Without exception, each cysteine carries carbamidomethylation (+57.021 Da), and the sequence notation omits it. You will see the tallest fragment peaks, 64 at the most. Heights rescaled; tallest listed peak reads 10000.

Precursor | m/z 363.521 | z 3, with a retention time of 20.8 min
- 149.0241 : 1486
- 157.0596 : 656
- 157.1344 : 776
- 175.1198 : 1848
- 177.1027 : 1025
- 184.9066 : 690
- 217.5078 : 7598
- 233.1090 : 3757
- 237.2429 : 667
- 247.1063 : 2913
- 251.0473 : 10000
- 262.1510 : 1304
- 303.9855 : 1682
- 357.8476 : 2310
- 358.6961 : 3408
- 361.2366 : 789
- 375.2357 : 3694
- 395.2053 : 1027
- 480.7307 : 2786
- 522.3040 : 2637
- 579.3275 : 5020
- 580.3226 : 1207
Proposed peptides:
1. KDEHGFISR (prob. 99%)
Mods: none | Formula: C47H73N15O15 | Bonds covered: 7 of 8 | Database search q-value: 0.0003 | Protein: Heat shock protein beta-1 (hspb1, A4VAK4) | Residues: 135-143 | Neutral mass: 1087.541 Da | Order not fixed by the main ion series: D2-E3
Peak assignments: [(175.1198, "y1"), (247.1063, "b4-NH3++"), (262.1510, "y2"), (357.8476, "precursor-NH3+++"), (358.6961, "y6++"), (375.2357, "y3"), (480.7307, "y8++"), (522.3040, "y4"), (579.3275, "y5")]

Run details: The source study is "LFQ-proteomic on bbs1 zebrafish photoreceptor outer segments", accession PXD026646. Taxonomy: Danio rerio. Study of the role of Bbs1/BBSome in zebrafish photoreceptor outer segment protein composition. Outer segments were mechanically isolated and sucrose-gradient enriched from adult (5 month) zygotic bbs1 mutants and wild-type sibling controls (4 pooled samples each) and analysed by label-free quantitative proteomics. The sample: material: photoreceptor outer segments (retina); genotype: bbs1 knockout; time: adult, 5 months; extract: sucrose gradient enriched outer segments. The enzyme used for digestion was trypsin. Mass spectrometer Q Exactive HF, fragmentation HCD.